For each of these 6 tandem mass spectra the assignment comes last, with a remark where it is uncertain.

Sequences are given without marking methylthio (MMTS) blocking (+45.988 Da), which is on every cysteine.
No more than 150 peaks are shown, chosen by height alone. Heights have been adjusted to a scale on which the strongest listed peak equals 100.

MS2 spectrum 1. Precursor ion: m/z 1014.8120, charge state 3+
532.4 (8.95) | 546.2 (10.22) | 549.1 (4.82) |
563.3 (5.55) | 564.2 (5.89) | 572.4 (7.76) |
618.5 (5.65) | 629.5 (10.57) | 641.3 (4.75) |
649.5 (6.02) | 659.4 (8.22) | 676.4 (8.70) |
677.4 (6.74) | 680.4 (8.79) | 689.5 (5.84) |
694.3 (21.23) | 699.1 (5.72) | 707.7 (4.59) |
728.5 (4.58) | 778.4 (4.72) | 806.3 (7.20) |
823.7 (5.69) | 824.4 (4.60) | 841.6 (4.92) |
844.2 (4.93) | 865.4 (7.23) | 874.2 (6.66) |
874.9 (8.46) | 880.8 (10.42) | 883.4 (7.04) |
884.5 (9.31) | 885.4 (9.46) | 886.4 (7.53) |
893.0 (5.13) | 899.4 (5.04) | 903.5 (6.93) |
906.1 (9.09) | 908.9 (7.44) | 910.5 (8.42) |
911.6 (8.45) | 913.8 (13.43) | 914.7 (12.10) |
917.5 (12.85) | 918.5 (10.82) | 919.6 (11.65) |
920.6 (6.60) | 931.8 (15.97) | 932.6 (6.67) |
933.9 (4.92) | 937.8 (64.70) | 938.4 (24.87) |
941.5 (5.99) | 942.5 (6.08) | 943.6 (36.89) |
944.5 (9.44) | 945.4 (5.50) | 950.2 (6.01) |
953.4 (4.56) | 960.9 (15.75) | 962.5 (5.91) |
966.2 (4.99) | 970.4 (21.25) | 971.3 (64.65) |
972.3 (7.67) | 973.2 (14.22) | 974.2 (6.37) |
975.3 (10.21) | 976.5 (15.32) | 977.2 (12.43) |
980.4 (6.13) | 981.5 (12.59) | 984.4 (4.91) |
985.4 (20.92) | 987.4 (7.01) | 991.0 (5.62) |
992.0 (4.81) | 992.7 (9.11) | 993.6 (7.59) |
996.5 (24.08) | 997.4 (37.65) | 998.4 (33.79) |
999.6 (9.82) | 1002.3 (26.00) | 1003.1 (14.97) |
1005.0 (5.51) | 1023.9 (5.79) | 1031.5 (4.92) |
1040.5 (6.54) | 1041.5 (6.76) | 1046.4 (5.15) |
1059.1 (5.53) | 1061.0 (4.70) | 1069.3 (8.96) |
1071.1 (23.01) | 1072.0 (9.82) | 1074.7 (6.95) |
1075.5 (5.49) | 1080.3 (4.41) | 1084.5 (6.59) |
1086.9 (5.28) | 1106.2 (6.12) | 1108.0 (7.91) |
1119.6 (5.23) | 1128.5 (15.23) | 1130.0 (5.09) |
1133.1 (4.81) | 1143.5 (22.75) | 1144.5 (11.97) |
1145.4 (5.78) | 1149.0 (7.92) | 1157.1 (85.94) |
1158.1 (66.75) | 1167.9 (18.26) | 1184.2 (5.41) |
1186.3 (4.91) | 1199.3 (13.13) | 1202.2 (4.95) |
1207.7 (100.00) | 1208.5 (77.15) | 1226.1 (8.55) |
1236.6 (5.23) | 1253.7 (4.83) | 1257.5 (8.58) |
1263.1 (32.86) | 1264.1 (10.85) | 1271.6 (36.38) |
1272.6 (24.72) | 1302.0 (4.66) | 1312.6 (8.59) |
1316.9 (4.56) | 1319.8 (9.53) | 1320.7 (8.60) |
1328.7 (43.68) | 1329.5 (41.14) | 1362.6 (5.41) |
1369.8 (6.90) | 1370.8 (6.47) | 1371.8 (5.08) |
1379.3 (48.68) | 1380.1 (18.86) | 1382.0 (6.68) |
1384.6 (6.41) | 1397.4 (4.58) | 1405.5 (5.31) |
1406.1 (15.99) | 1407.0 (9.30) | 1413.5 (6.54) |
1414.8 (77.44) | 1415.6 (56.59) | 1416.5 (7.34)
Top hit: IVATNQTGDCATTCGVGVNPEPMAPVFKK with an M+2 precursor
Confidence: 95%
Next best: none found
Monoisotopic mass: 3039.3996 Da
Bond coverage: 16 of 28
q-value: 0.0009
Species: Bemisia tabaci
Order taken from the database: I1-V2, T13-V18, P20-E21, P22-M23, P25-K29
Annotation: {"618.5": "y5", "629.5": "y11^2", "689.5": "y6", "728.5": "b7", "910.5": "y17^2", "917.5": "y8", "943.6": "y27^3", "960.9": "y18^2", "996.5": "y19^2", "1071.1": "y20^2", "1128.5": "y21^2", "1143.5": "y10", "1144.5": "y10 iso1", "1157.1": "y22^2", "1207.7": "y23^2", "1257.5": "y11", "1271.6": "y24^2", "1328.7": "y25^2", "1379.3": "y26^2", "1414.8": "y27^2"}

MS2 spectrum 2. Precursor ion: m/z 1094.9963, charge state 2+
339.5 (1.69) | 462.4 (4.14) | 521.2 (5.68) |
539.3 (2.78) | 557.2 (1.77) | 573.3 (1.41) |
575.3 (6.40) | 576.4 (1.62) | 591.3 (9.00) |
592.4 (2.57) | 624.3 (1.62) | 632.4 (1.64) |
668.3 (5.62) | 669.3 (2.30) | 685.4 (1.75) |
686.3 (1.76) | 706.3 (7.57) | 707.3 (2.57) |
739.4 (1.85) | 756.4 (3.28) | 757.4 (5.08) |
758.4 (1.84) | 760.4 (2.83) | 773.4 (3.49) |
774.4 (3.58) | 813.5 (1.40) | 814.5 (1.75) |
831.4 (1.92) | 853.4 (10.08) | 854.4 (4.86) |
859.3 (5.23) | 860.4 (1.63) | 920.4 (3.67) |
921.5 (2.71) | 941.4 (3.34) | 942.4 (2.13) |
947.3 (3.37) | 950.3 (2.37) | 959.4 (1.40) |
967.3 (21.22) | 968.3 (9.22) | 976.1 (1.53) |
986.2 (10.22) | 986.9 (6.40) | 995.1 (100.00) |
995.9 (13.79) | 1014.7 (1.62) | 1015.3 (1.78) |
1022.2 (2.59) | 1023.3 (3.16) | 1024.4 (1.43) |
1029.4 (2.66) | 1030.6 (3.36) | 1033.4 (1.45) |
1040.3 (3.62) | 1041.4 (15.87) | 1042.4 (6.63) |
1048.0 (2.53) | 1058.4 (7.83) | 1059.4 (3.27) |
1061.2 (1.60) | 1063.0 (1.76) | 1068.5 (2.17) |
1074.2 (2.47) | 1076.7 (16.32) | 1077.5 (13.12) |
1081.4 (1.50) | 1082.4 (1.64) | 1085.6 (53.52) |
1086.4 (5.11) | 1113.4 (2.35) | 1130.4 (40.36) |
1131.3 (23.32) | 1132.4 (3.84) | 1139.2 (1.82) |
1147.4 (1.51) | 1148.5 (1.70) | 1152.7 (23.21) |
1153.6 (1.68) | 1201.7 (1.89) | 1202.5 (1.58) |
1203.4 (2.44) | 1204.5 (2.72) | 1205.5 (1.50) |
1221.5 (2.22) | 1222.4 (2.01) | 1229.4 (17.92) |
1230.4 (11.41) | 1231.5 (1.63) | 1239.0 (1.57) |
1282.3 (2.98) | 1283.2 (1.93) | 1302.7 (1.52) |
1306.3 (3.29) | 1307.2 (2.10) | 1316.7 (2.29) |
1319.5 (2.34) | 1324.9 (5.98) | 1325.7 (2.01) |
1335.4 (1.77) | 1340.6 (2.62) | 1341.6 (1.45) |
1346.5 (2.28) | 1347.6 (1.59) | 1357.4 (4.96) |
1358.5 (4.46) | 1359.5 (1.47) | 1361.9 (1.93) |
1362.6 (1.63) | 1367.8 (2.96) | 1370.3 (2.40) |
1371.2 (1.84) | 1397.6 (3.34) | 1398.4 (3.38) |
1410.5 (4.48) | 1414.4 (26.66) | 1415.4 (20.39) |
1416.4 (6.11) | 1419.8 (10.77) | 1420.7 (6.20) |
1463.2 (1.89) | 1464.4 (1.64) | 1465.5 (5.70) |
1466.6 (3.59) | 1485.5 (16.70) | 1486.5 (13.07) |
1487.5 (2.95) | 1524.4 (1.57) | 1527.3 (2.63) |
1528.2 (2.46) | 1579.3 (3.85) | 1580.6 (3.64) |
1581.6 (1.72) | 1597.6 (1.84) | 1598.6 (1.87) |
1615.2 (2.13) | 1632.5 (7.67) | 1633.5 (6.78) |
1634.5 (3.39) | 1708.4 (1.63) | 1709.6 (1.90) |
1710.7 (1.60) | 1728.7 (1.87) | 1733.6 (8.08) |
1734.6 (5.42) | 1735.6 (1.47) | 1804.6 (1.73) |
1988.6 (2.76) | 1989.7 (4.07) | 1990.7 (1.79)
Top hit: QAPSATFAGQVYN(+0.98)FDEWTR
Confidence: 75%
Next best: QAPSATFAGQVYNFDEWTR with an M+1 precursor (prob. 15%); QAPSATFAGQ(+0.98)VYNFDEWTR (prob. 10%)
Species: Bemisia tabaci
Annotation (best match): {"539.3": "b6-NH3", "591.3": "y4", "592.4": "y4 iso1", "706.3": "y5", "707.3": "y5 iso1", "756.4": "b8-H2O", "757.4": "b8-NH3", "758.4": "b8-NH3 iso1", "774.4": "b8", "853.4": "y6", "854.4": "y6 iso1", "941.4": "b10-H2O", "950.3": "y7-H2O", "995.1": "y17^2", "1040.3": "b11-H2O", "1041.4": "b11-NH3", "1042.4": "b11-NH3 iso1", "1058.4": "b11", "1059.4": "b11 iso1", "1085.6": "p-H2O^2", "1113.4": "y8-H2O", "1203.4": "b12-H2O", "1204.5": "b12-NH3", "1205.5": "b12-NH3 iso1", "1221.5": "b12", "1222.4": "b12 iso1", "1319.5": "b13-NH3", "1340.6": "y10-H2O", "1341.6": "y10-H2O iso1", "1397.6": "y11-H2O", "1398.4": "y11-NH3", "1465.5": "b14-H2O", "1580.6": "b15-H2O", "1989.7": "y17", "1990.7": "y17 iso1"}

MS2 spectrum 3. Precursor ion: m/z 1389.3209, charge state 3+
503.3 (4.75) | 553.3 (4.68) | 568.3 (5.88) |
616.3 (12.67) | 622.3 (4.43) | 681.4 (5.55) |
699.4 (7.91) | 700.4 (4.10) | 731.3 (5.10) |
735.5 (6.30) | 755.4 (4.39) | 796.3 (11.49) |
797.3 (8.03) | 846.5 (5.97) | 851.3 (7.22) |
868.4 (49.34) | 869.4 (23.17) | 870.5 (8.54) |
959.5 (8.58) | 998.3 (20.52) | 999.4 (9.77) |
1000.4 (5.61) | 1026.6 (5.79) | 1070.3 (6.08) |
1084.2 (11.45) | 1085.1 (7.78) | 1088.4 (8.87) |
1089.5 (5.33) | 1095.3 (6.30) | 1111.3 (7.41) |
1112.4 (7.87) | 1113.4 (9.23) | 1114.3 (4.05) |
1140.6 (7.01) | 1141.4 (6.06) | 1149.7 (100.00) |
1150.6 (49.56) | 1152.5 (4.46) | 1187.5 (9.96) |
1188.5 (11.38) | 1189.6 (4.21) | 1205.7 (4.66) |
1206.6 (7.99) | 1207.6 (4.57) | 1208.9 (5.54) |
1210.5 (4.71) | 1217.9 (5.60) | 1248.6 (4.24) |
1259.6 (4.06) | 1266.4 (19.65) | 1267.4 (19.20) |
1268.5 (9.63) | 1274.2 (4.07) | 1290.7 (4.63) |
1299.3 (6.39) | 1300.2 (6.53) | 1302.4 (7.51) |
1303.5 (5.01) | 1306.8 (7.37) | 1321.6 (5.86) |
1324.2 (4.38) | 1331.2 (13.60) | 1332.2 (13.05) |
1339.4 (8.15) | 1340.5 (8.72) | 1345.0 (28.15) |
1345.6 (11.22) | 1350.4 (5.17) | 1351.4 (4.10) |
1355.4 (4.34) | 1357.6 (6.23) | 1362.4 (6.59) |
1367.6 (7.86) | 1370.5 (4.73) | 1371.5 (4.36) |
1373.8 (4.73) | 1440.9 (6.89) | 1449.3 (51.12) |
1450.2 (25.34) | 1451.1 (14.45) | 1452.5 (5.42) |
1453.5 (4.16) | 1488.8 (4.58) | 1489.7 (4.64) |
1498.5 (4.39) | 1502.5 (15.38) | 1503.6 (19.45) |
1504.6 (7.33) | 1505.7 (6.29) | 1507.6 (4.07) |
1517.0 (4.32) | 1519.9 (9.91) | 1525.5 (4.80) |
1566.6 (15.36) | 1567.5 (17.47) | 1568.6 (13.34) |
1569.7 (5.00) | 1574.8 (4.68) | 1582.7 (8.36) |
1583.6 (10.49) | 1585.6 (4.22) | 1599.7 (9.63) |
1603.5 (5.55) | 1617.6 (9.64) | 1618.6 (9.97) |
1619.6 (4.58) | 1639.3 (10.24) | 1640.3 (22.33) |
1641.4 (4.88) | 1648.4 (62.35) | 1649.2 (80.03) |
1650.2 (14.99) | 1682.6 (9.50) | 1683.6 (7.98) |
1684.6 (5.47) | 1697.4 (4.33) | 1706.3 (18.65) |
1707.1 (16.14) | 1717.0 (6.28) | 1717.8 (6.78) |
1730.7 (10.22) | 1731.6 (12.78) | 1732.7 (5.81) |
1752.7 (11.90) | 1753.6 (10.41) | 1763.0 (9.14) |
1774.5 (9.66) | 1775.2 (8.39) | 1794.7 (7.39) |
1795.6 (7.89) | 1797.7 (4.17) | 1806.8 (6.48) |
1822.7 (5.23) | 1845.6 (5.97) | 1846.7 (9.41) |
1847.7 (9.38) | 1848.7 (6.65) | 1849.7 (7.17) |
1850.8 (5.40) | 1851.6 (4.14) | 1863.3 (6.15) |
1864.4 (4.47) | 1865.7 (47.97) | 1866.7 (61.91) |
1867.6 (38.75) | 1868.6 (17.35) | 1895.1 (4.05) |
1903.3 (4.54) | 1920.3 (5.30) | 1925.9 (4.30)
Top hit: LPDINSIDPWDGKDGELPPEEDIDLSDVELDDIKQDL with an M+3 precursor
Confidence: 60%
Next best: LPDIN(+0.98)SIDPWDGKDGELPPEEDIDLSDVELDDIKQDL with an M+2 precursor (prob. 35%)
The 1 Da shift has two readings: isotope or deamidation.
Species: Bemisia tabaci
Annotation (best match): {"553.3": "b5", "616.3": "y5", "731.3": "y6", "851.3": "b8-NH3", "868.4": "b8", "869.4": "b8 iso1", "959.5": "y8", "1070.3": "y9-H2O", "1088.4": "y9", "1089.5": "y9 iso1", "1149.7": "y20^2", "1187.5": "y10", "1266.4": "b11", "1267.4": "b11 iso1", "1302.4": "y11", "1303.5": "y11 iso1", "1331.2": "b24^2", "1449.3": "y26^2", "1502.5": "y13", "1566.6": "b14", "1567.5": "b14 iso1", "1599.7": "y28^2 or y14-H2O", "1617.6": "y14", "1618.6": "y14 iso1", "1639.3": "y29-H2O^2", "1648.4": "y29^2", "1706.3": "y30^2", "1730.7": "y15", "1731.6": "y15 iso1", "1752.7": "b16", "1753.6": "b16 iso1", "1774.5": "b32^2", "1845.6": "y16", "1865.7": "b17", "1866.7": "b17 iso1"}

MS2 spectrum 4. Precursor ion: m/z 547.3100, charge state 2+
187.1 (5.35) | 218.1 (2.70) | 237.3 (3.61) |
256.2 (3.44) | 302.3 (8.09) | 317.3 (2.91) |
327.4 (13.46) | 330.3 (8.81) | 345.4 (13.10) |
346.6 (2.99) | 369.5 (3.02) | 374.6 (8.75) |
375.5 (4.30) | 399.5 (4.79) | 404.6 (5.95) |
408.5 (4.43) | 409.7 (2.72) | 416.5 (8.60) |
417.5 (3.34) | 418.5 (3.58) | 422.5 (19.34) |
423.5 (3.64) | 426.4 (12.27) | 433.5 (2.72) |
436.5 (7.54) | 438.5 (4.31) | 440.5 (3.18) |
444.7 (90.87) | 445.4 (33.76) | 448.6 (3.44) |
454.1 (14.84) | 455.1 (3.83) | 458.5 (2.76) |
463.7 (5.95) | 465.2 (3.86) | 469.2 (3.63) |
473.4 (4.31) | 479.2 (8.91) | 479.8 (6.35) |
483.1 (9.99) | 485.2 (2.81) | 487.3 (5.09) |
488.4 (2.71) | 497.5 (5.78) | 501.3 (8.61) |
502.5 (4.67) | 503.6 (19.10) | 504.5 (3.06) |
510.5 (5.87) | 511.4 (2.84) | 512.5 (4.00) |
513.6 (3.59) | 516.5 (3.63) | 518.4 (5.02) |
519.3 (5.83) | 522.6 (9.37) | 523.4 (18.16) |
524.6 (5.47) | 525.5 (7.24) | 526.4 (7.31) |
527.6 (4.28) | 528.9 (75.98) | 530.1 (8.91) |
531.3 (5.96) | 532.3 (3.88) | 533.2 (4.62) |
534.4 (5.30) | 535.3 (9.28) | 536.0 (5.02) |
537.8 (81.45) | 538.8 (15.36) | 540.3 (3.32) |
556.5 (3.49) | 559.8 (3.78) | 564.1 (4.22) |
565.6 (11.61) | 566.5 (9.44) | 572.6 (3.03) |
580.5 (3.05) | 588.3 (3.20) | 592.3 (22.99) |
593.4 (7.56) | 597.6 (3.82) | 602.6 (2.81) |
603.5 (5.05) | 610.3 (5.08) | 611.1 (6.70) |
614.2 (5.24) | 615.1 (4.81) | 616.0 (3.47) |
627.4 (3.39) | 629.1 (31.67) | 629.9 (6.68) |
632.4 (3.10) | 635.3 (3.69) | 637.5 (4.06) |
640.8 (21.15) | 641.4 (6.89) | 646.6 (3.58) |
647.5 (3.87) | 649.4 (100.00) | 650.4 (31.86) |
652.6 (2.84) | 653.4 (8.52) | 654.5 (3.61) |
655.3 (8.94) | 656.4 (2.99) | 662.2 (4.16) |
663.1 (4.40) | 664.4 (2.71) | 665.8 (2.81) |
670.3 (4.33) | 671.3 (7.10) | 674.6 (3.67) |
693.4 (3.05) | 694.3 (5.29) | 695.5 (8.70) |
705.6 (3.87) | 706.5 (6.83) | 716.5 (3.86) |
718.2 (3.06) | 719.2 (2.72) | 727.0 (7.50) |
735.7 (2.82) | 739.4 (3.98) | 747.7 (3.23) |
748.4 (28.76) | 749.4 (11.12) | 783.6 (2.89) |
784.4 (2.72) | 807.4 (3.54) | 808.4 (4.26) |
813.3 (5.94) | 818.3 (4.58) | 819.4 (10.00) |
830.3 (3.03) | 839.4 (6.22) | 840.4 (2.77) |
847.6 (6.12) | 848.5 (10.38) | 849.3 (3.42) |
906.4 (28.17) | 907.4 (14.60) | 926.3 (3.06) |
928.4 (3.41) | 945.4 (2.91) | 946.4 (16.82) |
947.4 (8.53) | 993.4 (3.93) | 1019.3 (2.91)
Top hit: VSSAVGGIFQK with an M+1 precursor
Confidence: 99%
Next best: none found
Monoisotopic mass: 1091.5975 Da
Bond coverage: 9 of 10
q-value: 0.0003
Species: Bemisia tabaci
Order taken from the database: V1-S2
Annotation: {"187.1": "b2", "256.2": "b3-H2O", "345.4": "b4", "374.6": "y7^2", "422.5": "y3", "423.5": "y3 iso1", "454.1": "y9^2", "501.3": "b6", "535.3": "y4", "537.8": "p-H2O^2", "540.3": "b7-H2O", "592.3": "y5", "593.4": "y5 iso1", "649.4": "y6", "650.4": "y6 iso1", "653.4": "b8-H2O", "654.5": "b8-H2O iso1", "671.3": "b8", "748.4": "y7", "749.4": "y7 iso1", "818.3": "b9", "819.4": "y8", "906.4": "y9", "907.4": "y9 iso1", "946.4": "b10", "947.4": "b10 iso1"}

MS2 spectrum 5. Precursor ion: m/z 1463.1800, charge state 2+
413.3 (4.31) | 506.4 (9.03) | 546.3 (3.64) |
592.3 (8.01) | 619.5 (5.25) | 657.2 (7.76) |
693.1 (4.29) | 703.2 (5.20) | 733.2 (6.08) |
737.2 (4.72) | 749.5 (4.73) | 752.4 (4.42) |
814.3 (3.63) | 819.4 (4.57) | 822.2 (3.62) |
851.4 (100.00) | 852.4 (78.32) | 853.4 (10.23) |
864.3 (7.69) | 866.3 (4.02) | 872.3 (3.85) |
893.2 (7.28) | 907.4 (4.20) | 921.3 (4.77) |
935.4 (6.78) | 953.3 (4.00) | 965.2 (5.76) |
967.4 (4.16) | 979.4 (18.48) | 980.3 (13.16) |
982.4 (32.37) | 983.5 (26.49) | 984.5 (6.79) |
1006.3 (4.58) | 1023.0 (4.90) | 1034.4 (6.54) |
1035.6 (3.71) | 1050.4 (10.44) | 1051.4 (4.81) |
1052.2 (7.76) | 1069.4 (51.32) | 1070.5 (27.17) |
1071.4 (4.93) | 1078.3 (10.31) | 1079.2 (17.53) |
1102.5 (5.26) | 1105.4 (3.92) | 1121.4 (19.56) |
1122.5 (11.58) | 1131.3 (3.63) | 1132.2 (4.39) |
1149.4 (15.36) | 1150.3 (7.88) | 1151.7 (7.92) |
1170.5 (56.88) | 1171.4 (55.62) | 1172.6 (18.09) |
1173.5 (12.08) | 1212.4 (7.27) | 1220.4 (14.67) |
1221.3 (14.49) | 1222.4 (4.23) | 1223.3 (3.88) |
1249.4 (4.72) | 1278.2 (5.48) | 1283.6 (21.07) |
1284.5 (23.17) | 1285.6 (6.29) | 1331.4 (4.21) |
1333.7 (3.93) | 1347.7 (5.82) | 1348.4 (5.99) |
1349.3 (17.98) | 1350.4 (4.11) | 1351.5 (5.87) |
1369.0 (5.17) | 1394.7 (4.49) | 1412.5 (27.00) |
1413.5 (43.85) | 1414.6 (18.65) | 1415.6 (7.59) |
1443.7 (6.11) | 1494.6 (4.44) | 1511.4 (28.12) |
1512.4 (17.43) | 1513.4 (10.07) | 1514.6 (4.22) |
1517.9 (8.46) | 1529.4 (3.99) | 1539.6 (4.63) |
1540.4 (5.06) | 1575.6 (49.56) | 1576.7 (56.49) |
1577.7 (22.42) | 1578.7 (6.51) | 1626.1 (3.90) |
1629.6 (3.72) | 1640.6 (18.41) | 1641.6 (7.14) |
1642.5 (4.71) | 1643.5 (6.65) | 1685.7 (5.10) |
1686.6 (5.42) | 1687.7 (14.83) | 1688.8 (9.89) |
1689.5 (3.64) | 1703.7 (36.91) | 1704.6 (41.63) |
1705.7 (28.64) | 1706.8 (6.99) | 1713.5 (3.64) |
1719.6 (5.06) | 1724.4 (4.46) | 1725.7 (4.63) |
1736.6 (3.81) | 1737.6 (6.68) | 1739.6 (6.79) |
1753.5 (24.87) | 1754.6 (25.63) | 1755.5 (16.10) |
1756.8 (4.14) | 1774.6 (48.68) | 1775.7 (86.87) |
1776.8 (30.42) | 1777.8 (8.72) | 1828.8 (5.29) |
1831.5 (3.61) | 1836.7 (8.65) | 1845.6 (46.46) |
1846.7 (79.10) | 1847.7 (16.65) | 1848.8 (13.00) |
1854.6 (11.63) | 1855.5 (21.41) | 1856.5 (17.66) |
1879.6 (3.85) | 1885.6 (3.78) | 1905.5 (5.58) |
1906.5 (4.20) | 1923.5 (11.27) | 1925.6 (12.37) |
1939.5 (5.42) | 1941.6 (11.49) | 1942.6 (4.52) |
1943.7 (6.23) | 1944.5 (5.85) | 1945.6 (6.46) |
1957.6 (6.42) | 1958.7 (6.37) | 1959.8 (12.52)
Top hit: VDVDECEEIAAQYEITSMPTFVFLK with an M+2 precursor
Confidence: 95%
Next best: none found
Monoisotopic mass: 2922.3377 Da
Bond coverage: 12 of 24
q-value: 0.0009
Species: Bemisia tabaci
Order taken from the database: V1-E8, P19-F21, V22-K25
Annotation: {"506.4": "y4", "737.2": "y6-NH3", "851.4": "y7", "965.2": "b8", "982.4": "y8", "1069.4": "y9", "1070.5": "y9 iso1", "1078.3": "b9", "1121.4": "a10", "1131.3": "b10-H2O", "1149.4": "b10", "1150.3": "b10 iso1", "1170.5": "y10", "1220.4": "b11", "1283.6": "y11", "1331.4": "b12-NH3", "1348.4": "b12", "1412.5": "y12", "1511.4": "b13", "1512.4": "b13 iso1", "1575.6": "y13", "1576.7": "y13 iso1", "1640.6": "b14", "1641.6": "b14 iso1", "1685.7": "y14-H2O", "1703.7": "y14", "1704.6": "y14 iso1", "1736.6": "b15-NH3", "1753.5": "b15", "1754.6": "b15 iso1", "1774.6": "y15", "1828.8": "y16-NH3", "1836.7": "b16-H2O", "1845.6": "y16", "1854.6": "b16", "1923.5": "b17-H2O", "1941.6": "b17", "1942.6": "b17 iso1"}

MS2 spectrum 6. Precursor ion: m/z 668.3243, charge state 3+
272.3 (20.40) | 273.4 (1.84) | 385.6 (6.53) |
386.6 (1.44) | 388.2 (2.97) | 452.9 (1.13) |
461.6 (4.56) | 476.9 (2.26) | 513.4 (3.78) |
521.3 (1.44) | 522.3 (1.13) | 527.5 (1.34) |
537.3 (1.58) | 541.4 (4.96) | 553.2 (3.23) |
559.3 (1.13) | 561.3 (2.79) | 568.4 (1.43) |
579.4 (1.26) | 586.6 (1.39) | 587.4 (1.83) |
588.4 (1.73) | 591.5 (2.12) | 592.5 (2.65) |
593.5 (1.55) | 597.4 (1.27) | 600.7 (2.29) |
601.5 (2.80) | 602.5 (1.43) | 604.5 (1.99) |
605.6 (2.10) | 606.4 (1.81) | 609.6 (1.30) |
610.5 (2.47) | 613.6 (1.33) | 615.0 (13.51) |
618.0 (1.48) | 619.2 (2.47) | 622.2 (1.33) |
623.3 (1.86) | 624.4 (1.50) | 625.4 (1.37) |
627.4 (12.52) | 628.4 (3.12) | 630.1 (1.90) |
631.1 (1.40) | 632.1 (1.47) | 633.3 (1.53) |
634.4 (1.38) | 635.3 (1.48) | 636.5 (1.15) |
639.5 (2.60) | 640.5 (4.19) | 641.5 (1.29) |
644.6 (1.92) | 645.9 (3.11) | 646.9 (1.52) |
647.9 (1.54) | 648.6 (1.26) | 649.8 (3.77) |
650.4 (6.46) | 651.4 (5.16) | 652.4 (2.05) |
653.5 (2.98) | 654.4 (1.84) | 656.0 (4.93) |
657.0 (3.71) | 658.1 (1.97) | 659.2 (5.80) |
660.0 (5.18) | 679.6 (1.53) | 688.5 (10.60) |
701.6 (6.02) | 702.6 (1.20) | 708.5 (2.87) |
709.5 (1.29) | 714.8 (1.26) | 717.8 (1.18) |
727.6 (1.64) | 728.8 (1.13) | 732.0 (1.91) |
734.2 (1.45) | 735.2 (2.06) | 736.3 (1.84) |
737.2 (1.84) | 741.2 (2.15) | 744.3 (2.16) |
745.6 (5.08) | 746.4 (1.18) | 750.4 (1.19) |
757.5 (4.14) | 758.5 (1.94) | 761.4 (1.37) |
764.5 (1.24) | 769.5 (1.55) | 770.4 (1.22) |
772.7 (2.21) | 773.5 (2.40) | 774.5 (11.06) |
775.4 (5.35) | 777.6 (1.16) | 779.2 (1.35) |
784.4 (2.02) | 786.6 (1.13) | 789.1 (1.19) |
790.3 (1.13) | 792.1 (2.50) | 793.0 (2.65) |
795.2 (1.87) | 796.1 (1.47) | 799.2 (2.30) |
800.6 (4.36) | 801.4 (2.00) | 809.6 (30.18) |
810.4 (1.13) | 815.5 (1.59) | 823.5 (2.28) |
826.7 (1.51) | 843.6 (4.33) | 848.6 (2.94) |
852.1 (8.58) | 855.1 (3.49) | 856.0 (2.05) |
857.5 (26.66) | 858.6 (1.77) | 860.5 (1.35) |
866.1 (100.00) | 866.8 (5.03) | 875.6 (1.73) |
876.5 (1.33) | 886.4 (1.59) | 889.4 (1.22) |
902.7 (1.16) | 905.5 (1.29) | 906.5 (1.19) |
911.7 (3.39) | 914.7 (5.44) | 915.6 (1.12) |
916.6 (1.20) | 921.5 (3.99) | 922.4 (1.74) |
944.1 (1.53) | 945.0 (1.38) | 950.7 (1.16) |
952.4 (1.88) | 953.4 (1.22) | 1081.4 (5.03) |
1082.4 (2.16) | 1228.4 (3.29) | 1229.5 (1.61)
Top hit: RWAFFDEEFFNQIPR with an M+1 precursor
Confidence: 90%
Next best: RWAFFDEEFFN(+0.98)QIPR (prob. 5%)
The 1 Da shift has two readings: isotope or deamidation.
Monoisotopic mass: 2000.9533 Da
Bond coverage: 10 of 14
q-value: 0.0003
Order taken from the database: R1-F4, P14-R15
Annotation (best match): {"272.3": "y2", "476.9": "b7^2", "513.4": "y4", "541.4": "b8^2", "561.3": "b4", "615.0": "b9^2", "627.4": "y5", "628.4": "y5 iso1", "688.5": "b10^2", "708.5": "b5", "709.5": "b5 iso1", "745.6": "b11^2", "757.5": "y6-NH3", "758.5": "y6-NH3 iso1", "774.5": "y6", "775.4": "y6 iso1", "809.6": "b12^2", "823.5": "b6", "866.1": "b13^2", "921.5": "y7", "922.4": "y7 iso1", "1081.4": "b8", "1082.4": "b8 iso1"}

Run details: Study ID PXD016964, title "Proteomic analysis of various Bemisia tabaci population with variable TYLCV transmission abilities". Sampled organism(s): Bemisia tabaci. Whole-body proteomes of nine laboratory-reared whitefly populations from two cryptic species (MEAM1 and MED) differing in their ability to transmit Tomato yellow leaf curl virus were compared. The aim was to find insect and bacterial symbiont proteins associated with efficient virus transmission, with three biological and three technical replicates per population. Recorded for this sample: material: whole adult insects; medium: cotton seedlings. The protease here was trypsin. Spectrometer: LTQ Orbitrap Velos. MS2 resolution: low (0.5 m/z tolerance).